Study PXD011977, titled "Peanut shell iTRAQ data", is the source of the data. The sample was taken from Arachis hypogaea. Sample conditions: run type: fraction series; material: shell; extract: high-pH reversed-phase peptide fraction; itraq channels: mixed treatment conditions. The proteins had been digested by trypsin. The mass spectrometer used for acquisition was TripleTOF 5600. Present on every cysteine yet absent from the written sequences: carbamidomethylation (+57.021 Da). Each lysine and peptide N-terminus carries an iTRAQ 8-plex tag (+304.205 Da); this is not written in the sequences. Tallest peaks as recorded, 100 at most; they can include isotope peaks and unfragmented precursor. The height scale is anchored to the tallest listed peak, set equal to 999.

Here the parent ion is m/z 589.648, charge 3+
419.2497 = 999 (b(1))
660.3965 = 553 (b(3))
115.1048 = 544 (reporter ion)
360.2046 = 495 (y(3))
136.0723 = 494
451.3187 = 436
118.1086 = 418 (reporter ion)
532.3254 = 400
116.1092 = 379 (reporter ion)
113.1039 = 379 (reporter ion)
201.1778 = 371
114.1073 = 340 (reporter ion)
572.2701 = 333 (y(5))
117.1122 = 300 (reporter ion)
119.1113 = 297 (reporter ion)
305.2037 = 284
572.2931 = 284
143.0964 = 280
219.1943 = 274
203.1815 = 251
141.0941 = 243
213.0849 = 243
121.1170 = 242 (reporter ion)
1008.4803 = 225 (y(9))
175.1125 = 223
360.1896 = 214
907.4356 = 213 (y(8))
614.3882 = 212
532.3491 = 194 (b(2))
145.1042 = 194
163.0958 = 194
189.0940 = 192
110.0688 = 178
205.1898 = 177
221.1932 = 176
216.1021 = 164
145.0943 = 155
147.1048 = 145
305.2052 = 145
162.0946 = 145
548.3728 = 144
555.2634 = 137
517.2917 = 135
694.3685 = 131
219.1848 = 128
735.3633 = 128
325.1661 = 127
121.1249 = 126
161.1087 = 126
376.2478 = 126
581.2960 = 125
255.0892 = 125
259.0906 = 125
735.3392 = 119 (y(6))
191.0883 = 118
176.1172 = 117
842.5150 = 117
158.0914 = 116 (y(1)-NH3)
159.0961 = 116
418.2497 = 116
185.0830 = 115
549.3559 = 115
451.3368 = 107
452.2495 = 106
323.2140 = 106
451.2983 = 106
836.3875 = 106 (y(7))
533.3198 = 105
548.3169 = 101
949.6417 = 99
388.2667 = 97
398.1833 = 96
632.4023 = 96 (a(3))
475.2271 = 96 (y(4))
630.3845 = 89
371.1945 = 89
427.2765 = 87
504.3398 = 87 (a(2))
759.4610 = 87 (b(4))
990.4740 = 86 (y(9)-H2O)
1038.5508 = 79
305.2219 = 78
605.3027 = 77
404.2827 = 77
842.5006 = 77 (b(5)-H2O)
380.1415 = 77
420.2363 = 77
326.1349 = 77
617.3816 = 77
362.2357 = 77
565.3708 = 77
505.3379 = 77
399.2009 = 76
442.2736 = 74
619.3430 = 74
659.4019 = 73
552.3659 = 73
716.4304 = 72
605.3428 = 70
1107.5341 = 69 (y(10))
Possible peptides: {"NLQVTATYPDGQR": "firm"}
Chemical formula: C69[13C]7H123N22[15N]O25; Monoisotopic mass: 1765.9266 Da; Explained intensity: 38%; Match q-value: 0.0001; Residues the ladder does not order: G11-R13